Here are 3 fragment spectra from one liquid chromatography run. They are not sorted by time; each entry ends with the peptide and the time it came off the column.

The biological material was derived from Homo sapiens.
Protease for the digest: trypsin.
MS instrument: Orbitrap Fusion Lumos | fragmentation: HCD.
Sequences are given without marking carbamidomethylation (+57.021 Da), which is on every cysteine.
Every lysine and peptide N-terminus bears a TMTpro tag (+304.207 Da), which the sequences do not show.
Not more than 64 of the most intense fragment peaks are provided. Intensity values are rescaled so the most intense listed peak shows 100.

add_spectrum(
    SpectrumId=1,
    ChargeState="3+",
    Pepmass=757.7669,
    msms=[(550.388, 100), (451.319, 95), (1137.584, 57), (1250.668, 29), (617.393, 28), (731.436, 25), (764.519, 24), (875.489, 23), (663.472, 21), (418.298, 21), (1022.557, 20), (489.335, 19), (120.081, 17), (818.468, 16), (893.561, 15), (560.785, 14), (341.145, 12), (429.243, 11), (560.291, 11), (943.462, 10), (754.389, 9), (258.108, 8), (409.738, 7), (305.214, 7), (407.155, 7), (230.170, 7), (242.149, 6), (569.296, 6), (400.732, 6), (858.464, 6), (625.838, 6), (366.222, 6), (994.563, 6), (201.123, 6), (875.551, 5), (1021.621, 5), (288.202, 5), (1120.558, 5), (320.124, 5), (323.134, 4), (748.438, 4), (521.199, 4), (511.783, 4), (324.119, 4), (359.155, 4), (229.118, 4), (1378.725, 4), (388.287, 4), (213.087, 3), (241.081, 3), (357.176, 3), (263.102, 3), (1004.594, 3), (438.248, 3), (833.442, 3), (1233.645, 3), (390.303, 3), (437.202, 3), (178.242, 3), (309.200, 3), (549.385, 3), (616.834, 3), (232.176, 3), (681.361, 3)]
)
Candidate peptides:
1) LAQNSGFDLQETLVK (99%)
Peak annotations: imm. F at 120.081; int. DL-CO at 201.123; int. DL at 229.118; int. LQ at 242.149; int. QE at 258.108; int. FD at 263.102; intact tag at 305.214; int. GFD at 320.124; int. QET-H2O at 341.145; int. DLQ at 357.176; int. QET at 359.155; a1 at 390.303; int. SGFD at 407.155; b1 at 418.298; y1 at 451.319; b2 at 489.335; y2 at 550.388; b3 at 617.393; y3 at 663.472; b4 at 731.436; y4 at 764.519; b5 at 818.468; b6-NH3 at 858.464; b6 at 875.489; y5-H2O at 875.551; y5 at 893.561; a7 at 994.563; y6-NH3 at 1004.594; y6 at 1021.621; b7 at 1022.557; b8-NH3 at 1120.558; b8 at 1137.584; b9-NH3 at 1233.645; b9 at 1250.668; b10 at 1378.725
RT: 106.1 min

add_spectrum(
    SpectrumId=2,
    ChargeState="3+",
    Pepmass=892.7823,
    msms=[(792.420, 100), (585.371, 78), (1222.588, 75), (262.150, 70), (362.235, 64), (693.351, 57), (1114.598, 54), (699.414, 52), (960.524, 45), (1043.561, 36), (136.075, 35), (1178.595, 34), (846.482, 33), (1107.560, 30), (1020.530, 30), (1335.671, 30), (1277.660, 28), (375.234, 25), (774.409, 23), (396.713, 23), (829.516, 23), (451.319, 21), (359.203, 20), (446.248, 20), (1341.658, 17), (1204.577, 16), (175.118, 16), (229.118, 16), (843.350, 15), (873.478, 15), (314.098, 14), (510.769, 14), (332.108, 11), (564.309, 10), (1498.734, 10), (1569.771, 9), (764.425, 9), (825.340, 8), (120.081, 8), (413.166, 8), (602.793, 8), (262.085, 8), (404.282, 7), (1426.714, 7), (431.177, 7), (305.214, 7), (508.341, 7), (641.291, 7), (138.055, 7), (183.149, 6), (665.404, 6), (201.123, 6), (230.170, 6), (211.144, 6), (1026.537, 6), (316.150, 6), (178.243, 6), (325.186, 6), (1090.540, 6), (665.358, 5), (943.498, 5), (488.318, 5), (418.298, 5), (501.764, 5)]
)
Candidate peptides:
1) GW(+15.99)EVVESDLYAM(+15.99)NFNPIISR (90%)
Peak annotations: imm. F at 120.081; imm. Y at 136.075; y1 at 175.118; int. PI-CO at 183.149; int. IS at 201.123; int. PI at 211.144; int. EV at 229.118; int. M(+15.99)N at 262.085; y2 at 262.150; intact tag at 305.214; int. ESD-H2O at 314.098; int. VES at 316.150; int. NPI at 325.186; int. ESD at 332.108; b1 at 362.235; y3 at 375.234; int. VESD at 431.177; y4 at 488.318; b2 at 564.309; y5 at 585.371; a3 at 665.358; b3 at 693.351; y6 at 699.414; a4 at 764.425; b4-H2O at 774.409; b4 at 792.420; y7 at 846.482; b5-H2O at 873.478; y8-NH3 at 943.498; y8 at 960.524; b6 at 1020.530; y9-CH4SO at 1043.561; y9-NH3 at 1090.540; b7 at 1107.560; y10-CH4SO at 1114.598; y10 at 1178.595; b8-H2O at 1204.577; b8 at 1222.588; y11-CH4SO at 1277.660; b9 at 1335.671; y11 at 1341.658; b10 at 1498.734; b11 at 1569.771
RT: 127.1 min

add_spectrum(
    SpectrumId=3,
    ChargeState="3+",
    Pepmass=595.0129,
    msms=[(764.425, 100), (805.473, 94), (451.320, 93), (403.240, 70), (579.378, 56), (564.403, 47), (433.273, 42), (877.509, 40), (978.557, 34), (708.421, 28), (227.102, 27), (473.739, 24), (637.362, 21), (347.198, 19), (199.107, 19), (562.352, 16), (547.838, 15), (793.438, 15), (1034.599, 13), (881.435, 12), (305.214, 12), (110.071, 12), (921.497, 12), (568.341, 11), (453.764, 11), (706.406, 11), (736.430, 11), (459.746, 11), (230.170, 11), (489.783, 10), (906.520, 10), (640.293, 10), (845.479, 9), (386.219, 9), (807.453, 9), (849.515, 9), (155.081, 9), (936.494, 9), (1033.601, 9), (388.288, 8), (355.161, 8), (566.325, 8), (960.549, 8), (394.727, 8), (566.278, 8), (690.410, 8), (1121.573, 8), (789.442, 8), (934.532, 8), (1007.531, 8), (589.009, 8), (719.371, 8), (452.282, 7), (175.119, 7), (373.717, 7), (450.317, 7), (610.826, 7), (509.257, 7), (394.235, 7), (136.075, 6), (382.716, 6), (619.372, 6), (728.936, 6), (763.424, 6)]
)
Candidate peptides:
1) QYPALTPEQK (99%)
Peak annotations: imm. Y at 136.075; int. TP at 199.107; int. PE at 227.102; intact tag at 305.214; int. PEQ at 355.161; y4-H2O^2 at 394.235; y4-NH3^2 at 394.727; y4^2 at 403.240; b1 at 433.273; y1 at 451.320; y5^2 at 453.764; y2-NH3 at 562.352; a2 at 568.341; y2 at 579.378; p-H2O^3 at 589.009; y3-H2O at 690.410; y3 at 708.421; a4 at 736.430; b4 at 764.425; y4 at 805.473; a5 at 849.515; b5 at 877.509; y5 at 906.520; b6-H2O at 960.549; b6 at 978.557
RT: 69.4 min